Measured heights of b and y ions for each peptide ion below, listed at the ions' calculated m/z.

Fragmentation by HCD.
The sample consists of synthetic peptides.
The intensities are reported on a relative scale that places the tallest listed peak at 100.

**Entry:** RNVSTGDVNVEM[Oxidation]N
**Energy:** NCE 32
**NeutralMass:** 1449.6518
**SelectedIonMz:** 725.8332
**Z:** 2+
m/z	相対強度	帰属
133.061	6	y(1)
271.151	4	b(2)
280.096	60	y(2)
365.678	5	b(7)^2+
370.220	12	b(3)
409.139	15	y(3)
415.212	10	b(8)^2+
457.252	15	b(4)
472.233	14	b(9)^2+
508.207	4	y(4)
521.767	28	b(10)^2+
558.299	10	b(5)
586.289	5	b(11)^2+
615.321	8	b(6)
622.250	3	y(5)
730.348	100	b(7)
829.416	49	b(8)
943.459	100	b(9)
1042.528	54	b(10)
1171.570	53	b(11)
//

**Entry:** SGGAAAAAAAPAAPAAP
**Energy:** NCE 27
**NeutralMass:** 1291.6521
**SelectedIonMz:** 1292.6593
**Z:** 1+
m/z	相対強度	帰属
355.198	36	y(4)
415.194	12	b(6)
486.231	21	b(7)
557.268	34	b(8)
594.325	68	y(7)
628.305	84	b(9)
665.362	23	y(8)
699.342	100	b(10)
796.395	24	b(11)
867.432	26	b(12)
938.469	61	b(13)
1177.596	11	b(16)
//

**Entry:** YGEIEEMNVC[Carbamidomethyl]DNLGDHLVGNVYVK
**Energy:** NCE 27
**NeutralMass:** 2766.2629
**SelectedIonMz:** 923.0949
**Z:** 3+
m/z	相対強度	帰属
147.113	14	y(1)
221.092	32	b(2)
246.181	10	y(2)
350.135	100	b(3)
409.245	16	y(3)
463.219	22	b(4)
508.313	3	y(4)
514.798	3	y(9)^2+
592.261	8	b(5)
600.822	8	y(11)^2+
657.364	8	y(12)^2+
679.377	19	y(6)
714.386	14	y(13)^2+
721.304	10	b(6)
771.899	11	y(14)^2+
778.446	17	y(7)
851.914	60	y(15)^2+
901.449	35	y(16)^2+
958.470	56	y(17)^2+
966.387	5	b(8)
1023.990	59	y(18)^2+
1028.589	6	y(9)
1065.456	8	b(9)
1088.512	59	y(19)^2+
1143.616	5	y(10)
1153.033	71	y(20)^2+
1200.637	17	y(11)
1209.575	27	y(21)^2+
1302.607	8	y(23)^2+
1313.721	3	y(12)
1427.764	5	y(13)
1542.791	5	y(14)
1702.822	5	y(15)
//

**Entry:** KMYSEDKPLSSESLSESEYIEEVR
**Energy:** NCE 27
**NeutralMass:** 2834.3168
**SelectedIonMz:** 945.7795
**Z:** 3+
m/z	相対強度	帰属
175.119	22	y(1)
274.187	17	y(2)
423.206	17	b(3)
532.273	28	y(4)
645.357	33	y(5)
698.327	28	b(12)^2+
741.843	50	b(13)^2+
754.308	28	b(6)
798.385	67	b(14)^2+
808.420	39	y(6)
841.901	44	b(15)^2+
882.403	22	b(7)
906.422	44	b(16)^2+
949.938	22	b(17)^2+
977.468	11	y(17)^2+
1014.459	28	b(18)^2+
1024.495	78	y(8)
1041.516	17	y(18)^2+
1095.991	22	b(19)^2+
1152.533	17	b(20)^2+
1153.537	56	y(9)
1163.550	17	y(20)^2+
1207.066	22	y(21)^2+
1240.569	100	y(10)
1281.576	11	b(22)^2+
1288.598	50	y(22)^2+
1353.653	11	y(11)
1354.118	39	y(23)^2+
1395.646	17	b(12)
1440.685	22	y(12)
//

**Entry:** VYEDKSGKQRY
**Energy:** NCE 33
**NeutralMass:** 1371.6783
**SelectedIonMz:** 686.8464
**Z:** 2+
m/z	相対強度	帰属
263.139	35	b(2)
433.746	22	y(7)^2+
466.241	19	y(3)
491.259	25	y(8)^2+
507.209	9	b(4)
555.781	50	y(9)^2+
596.309	7	b(10)^2+
637.312	81	y(10)^2+
651.357	34	y(5)
738.389	100	y(6)
866.484	37	y(7)
981.511	40	y(8)
1110.554	55	y(9)
//

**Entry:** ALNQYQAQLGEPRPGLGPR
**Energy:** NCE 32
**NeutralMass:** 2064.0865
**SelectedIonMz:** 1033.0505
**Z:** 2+
m/z	相対強度	帰属
175.119	7	y(1)
185.128	4	b(2)
272.172	4	y(2)
299.171	8	b(3)
329.193	6	y(3)
427.230	12	b(4)
442.277	4	y(4)
574.830	4	y(11)^2+
590.293	16	b(5)
596.352	36	y(6)
638.860	3	y(12)^2+
674.378	7	y(13)^2+
718.352	9	b(6)
738.408	6	y(14)^2+
789.389	7	b(7)
819.939	4	y(15)^2+
849.505	100	y(8)
883.968	9	y(16)^2+
917.448	8	b(8)
940.990	14	y(17)^2+
1030.532	12	b(9)
1035.569	7	y(10)
1087.553	4	b(10)
1148.653	6	y(11)
1216.596	14	b(11)
1469.750	14	b(13)
1475.808	3	y(14)
//

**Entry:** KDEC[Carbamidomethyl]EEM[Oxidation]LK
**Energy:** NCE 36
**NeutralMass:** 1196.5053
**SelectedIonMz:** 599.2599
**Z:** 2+
m/z	相対強度	帰属
147.113	100	y(1)
244.129	21	b(2)
260.197	26	y(2)
407.232	24	y(3)
536.275	21	y(4)
665.317	18	y(5)
791.288	47	b(6)
825.348	26	y(6)
954.391	45	y(7)
1069.418	97	y(8)
//

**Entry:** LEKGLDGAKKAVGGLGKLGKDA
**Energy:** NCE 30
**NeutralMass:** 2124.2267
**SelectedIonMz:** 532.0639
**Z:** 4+
m/z	相対強度	帰属
205.082	11	y(2)
243.134	26	b(2)
344.703	11	y(7)^2+
390.198	11	y(4)
490.631	42	y(16)^3+
503.282	21	y(5)
520.809	11	b(10)^2+
528.974	5	y(17)^3+
541.658	11	b(17)^3+
543.319	11	y(12)^2+
585.676	47	y(19)^3+
598.360	5	b(19)^3+
607.367	16	y(13)^2+
628.374	100	y(20)^3+
641.058	11	b(20)^3+
656.361	16	b(6)
671.388	21	y(21)^3+
688.399	11	y(7)
719.425	5	b(15)^2+
792.957	5	y(17)^2+
915.526	5	y(10)
//